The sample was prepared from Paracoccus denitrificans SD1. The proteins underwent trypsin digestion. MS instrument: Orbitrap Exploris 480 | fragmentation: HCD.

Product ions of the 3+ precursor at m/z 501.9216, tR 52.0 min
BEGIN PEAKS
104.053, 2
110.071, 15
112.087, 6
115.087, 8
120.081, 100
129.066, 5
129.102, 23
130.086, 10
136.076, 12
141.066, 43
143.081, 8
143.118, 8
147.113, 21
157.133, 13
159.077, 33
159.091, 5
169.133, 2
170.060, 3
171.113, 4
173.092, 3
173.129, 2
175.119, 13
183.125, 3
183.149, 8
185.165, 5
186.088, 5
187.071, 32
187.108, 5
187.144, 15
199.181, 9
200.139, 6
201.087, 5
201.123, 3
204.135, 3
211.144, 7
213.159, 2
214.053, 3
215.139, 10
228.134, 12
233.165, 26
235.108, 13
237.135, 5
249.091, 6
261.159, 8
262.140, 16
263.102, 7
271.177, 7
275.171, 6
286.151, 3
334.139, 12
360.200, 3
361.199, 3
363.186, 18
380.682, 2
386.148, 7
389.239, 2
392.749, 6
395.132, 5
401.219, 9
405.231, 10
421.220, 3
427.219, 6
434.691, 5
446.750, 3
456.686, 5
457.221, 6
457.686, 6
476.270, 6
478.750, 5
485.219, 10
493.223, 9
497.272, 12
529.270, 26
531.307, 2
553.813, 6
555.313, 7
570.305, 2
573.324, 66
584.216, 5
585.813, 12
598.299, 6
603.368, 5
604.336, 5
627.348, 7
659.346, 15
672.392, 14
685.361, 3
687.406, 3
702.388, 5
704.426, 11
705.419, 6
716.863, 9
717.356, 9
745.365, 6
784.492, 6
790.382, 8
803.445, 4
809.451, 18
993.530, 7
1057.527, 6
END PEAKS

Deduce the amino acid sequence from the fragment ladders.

Converting the precursor at m/z 501.9216 (3+) to neutral mass gives 1502.743 Da.

y series | from C-terminus | start H2O + H+ (19.018):
y1 147.113: +128.095 = K
y2 262.140: +115.027 = D
y3 363.186: +101.046 = T
y4 476.270: +113.084 = L/I
y5 573.324: +97.054 = P
y6 672.392: +99.068 = V
y7 809.451: +137.059 = H
y9 1057.527: +248.076 = perhaps M(+15.99) + T (order unknown)
Last y ion to whole peptide (MH+): 446.22 = an unresolved gap

For the b series, read from the N-terminus and start from a proton (1.007):
b(n) 187.071: +186.064 = perhaps W, or A + D, or E + G (order unknown)
b(n) 334.139: +147.068 = F

The complement of y 1057.527 lies 113.09 from b 334.139: L/I

These singly charged ions give only part of the sequence: <186.064>FL<248.076>HVPLTDK. I and L are not distinguished.

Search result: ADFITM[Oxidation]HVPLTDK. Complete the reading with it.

Gap 186.064 -> AD (186.064)
Gap 248.076 -> TM[Oxidation] (248.083)
Its calculated mass is 1502.744 Da, and the precursor gives 1502.743.

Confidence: confident
Peak annotations:
104.053 immonium M
110.071 immonium H
120.081 immonium F
129.102 y1-H2O+
130.086 y1-NH3+
147.113 y1+
159.077 a2+
173.092 y3-H2O++
183.149 internal PL-CO
187.071 b2+
187.144 internal IT-CO
211.144 internal PL
215.139 internal IT
233.165 internal FI-CO
235.108 internal DF-CO
237.135 internal HV
249.091 internal TM[Oxidation]
261.159 internal FI
262.140 y2+
263.102 internal DF
334.139 b3+
363.186 y3+
386.148 internal TM[Oxidation]H
405.231 y7++
427.219 internal PLTD
446.750 y8-CH4SO++
476.270 y4+
478.750 y8++
485.219 internal TM[Oxidation]HV
497.272 y9-CH4SO++
529.270 y9++
553.813 y10-CH4SO++
555.313 y5-H2O+
573.324 y5+
585.813 y10++
627.348 y11-CH4SO++
659.346 y11++
672.392 y6+
716.863 y12++
809.451 y7+
993.530 y9-CH4SO+
1057.527 y9+